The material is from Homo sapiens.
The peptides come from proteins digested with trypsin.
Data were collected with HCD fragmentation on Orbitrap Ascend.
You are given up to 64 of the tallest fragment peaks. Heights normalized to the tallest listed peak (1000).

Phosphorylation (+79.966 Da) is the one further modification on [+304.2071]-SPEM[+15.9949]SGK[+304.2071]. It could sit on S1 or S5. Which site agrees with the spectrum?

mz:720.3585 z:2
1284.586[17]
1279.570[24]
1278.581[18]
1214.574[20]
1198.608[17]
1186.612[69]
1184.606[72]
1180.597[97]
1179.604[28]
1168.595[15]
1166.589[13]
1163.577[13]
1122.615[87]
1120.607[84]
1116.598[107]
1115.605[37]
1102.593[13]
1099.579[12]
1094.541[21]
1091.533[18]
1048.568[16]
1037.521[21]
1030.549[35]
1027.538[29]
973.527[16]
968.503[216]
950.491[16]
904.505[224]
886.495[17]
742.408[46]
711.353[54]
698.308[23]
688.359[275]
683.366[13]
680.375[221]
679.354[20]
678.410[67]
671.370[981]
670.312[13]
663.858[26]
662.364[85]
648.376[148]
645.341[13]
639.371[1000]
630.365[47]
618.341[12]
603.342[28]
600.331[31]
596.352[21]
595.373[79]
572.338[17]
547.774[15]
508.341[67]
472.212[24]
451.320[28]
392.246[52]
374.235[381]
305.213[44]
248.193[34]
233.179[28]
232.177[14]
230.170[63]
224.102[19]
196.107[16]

On the basis of y3 at 595.373, y4 at 742.408 and y6 at 968.503, the site that fits is S1, not S5. The modification is assigned to S1: [+304.2071]-S[+79.9663]PEM[+15.9949]SGK[+304.2071].

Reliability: 0.99
Peak assignments:
y1: 451.320
y2: 508.341
y3: 595.373
y4: 742.408
y6: 968.503
b1: 472.212
b3: 698.308
y4-CH4SO: 678.410
y6-CH4SO: 904.505
y6-H2O: 950.491
b3-H3PO4: 600.331
a3: 670.312
precursor-H3PO4²⁺: 671.370
precursor-CH4SO²⁺: 688.359
precursor-H2O²⁺: 711.353
tag ion: 305.213